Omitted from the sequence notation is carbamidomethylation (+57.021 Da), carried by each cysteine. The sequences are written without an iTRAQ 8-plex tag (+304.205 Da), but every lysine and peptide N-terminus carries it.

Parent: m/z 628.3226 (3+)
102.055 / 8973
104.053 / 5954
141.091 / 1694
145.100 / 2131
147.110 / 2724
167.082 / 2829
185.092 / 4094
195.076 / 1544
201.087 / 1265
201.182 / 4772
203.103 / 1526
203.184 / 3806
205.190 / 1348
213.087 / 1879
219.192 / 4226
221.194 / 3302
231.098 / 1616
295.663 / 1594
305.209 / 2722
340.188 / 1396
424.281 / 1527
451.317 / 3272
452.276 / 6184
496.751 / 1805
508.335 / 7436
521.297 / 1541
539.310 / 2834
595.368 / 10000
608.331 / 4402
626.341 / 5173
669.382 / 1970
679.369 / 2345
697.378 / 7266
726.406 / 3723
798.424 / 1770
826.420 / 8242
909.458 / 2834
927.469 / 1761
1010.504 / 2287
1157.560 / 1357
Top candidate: FSSAETTEMSGK 99%
Calculated mass: 1881.9604 Da; Precursor error: -7.6 ppm; Cleavages seen: 10 of 11; Protein: Dehydrogenase/reductase 1 (DHRS1, A0A452DXW0); Protein positions: 223-234; Precursor neutral mass: 1881.946 Da; Stretches of unproven order: T7-E8
Peaks accounted for:
102.055 / 8973 (imm(E))
104.053 / 5954 (imm(M))
141.091 / 1694 (unassigned)
145.100 / 2131 (unassigned)
147.110 / 2724 (unassigned)
167.082 / 2829 (unassigned)
185.092 / 4094 (int TT-H2O)
195.076 / 1544 (unassigned)
201.087 / 1265 (int AE)
201.182 / 4772 (unassigned)
203.103 / 1526 (int TT)
203.184 / 3806 (unassigned)
205.190 / 1348 (unassigned)
213.087 / 1879 (int ET-H2O)
219.192 / 4226 (unassigned)
221.194 / 3302 (unassigned)
231.098 / 1616 (int ET)
295.663 / 1594 (unassigned)
305.209 / 2722 (tag ion)
340.188 / 1396 (unassigned)
424.281 / 1527 (a1)
451.317 / 3272 (y1)
452.276 / 6184 (b1)
496.751 / 1805 (unassigned)
508.335 / 7436 (y2)
521.297 / 1541 (b2-H2O)
539.310 / 2834 (b2)
595.368 / 10000 (y3)
608.331 / 4402 (b3-H2O)
626.341 / 5173 (b3)
669.382 / 1970 (a4)
679.369 / 2345 (b4-H2O)
697.378 / 7266 (b4)
726.406 / 3723 (y4)
798.424 / 1770 (a5)
826.420 / 8242 (b5)
909.458 / 2834 (b6-H2O)
927.469 / 1761 (b6)
1010.504 / 2287 (b7-H2O)
1157.560 / 1357 (b8)

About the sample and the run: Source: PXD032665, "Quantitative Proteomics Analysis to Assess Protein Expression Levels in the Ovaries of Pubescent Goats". Sampled organism(s): Capra hircus. Sample details: strain: Anhui white goat; material: ovary; itraq mix: prepubertal and pubertal ovaries. Enzyme used for proteolysis: trypsin. Instrument of acquisition: Q Exactive HF.